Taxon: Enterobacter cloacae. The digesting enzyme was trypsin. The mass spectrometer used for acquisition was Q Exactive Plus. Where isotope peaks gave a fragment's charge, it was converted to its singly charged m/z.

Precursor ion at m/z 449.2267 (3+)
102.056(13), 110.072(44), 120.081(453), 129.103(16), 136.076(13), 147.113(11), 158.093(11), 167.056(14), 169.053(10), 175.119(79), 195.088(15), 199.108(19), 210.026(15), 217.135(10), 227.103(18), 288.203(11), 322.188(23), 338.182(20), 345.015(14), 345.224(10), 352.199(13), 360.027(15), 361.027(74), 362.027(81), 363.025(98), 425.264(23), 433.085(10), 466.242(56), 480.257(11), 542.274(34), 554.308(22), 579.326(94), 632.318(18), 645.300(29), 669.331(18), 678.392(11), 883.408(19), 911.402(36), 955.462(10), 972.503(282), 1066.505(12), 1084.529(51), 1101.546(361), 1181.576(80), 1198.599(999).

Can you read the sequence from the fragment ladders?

With a charge of 3+, the precursor at m/z 449.2267 amounts to 1344.658 Da as a neutral molecule.

The y ladder begins at 19.018 (water plus a proton) and is read from the C-terminus:
y1 175.119: +156.101 = R
y2 288.203: +113.084 = L/I
y3 425.264: +137.061 = H
y4 554.308: +129.044 = E
y5 669.331: +115.023 = D
y7 972.503: +303.172 = a gap consistent with F + R
y8 1101.546: +129.043 = E
y9 1198.599: +97.053 = P
Difference between MH+ and the last y ion: 147.07 = F

Putting the steps together: FPE[303.172]DEHLR. This is not a full sequence. L stands for leucine or isoleucine, which have the same mass.

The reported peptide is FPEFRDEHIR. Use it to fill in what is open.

FR weighs 303.170, for the gap of 303.172.
The whole peptide comes to 1344.657 Da, against 1344.658 measured.

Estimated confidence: firm, 99%
Fragment ions: 102.056 -> Imm-E | 110.072 -> Imm-H | 120.081 -> Imm-F | 158.093 -> y(1)-17 | 175.119 -> y(1) | 199.108 -> internal PE-28 | 217.135 -> a(2) | 227.103 -> internal PE | 288.203 -> y(2) | 425.264 -> y(3) | 542.274 -> y(8)-18^2 | 554.308 -> y(4) | 645.300 -> internal PEFRD | 669.331 -> y(5) | 972.503 -> y(7) | 1084.529 -> y(8)-17 | 1101.546 -> y(8) | 1181.576 -> y(9)-17 | 1198.599 -> y(9)